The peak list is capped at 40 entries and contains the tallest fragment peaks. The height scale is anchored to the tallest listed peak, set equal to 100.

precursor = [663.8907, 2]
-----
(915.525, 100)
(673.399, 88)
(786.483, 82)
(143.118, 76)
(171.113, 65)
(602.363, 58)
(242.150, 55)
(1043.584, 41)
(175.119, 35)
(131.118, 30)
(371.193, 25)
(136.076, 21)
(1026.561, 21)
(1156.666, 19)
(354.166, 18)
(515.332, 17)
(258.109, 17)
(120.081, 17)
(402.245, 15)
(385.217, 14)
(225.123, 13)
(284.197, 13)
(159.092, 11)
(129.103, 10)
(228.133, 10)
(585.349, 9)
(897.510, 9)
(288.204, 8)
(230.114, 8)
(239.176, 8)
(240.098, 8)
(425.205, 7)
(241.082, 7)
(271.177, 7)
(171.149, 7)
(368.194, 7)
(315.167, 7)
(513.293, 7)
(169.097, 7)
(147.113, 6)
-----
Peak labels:
- y1, 175.12
- y2, 288.20
- y3, 402.25
- y4, 515.33
- y5, 602.36
- y6, 673.40
- y7, 786.48
- y8, 915.53
- y9, 1043.58
- y10, 1156.67
- b2, 171.11
- b3, 284.20
- y2-NH3, 271.18
- y3-NH3, 385.22
- y8-H2O, 897.51
- y9-NH3, 1026.56
- y9-H2O++, 513.29
- a2, 143.12
- internal LN, 228.13
- internal QE-CO, 230.11
- internal QE-H2O, 240.10
- internal LQ, 242.15
- internal QE, 258.11
- internal SLN, 315.17
- internal LQE, 371.19
First choice: AVLQELASLNIR (prob. 0.99)
Modified residues: none; Monoisotopic mass: 1325.7667 Da; Mass error: +0.1 ppm; Share of listed intensity explained: 82%; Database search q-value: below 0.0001; Species: Proteus mirabilis; Neutral mass: 1325.767 Da

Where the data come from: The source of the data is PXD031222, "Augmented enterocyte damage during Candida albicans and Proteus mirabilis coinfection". Species listed for the study: Candida albicans and Proteus mirabilis HI4320. Sample details: strain: HI4320; medium: KBM cell culture medium; treatment: none (unconditioned medium); time: 5 h. The protease used was trypsin. MS instrument: Q Exactive HF.